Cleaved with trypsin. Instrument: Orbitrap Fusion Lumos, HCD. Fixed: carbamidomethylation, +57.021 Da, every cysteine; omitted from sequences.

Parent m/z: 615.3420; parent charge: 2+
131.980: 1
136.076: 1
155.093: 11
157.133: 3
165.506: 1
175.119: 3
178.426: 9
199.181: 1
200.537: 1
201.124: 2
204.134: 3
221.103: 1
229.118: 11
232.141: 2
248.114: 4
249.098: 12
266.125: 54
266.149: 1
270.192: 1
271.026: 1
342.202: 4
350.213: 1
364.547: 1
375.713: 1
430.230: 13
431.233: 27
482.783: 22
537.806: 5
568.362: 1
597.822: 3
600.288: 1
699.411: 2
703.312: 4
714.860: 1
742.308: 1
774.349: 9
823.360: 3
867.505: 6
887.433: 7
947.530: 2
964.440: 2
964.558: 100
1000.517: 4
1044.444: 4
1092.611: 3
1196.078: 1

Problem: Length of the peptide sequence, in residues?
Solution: It has 11 residues.

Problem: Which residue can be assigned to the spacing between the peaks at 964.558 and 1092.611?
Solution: The separation is 128.053, consistent with glutamine (Q) at residue mass 128.059.

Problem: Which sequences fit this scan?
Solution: HQPPAPNSLIR
Posterior probability: 99%

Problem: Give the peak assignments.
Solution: y9+ at 964.558, b2+ at 266.125, y9++ at 482.783, b2-NH3+ at 249.098, y8+ at 867.505, y10-H2O++ at 537.806, b2-H2O+ at 248.114, y1+ at 175.119, y10+ at 1092.611, y6+ at 699.411, y9-NH3+ at 947.530, internal SL at 201.124, internal PPA at 266.149, y6++ at 350.213, y2-H2O+ at 270.192

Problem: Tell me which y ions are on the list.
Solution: y1, y6, y8, y9 and y10.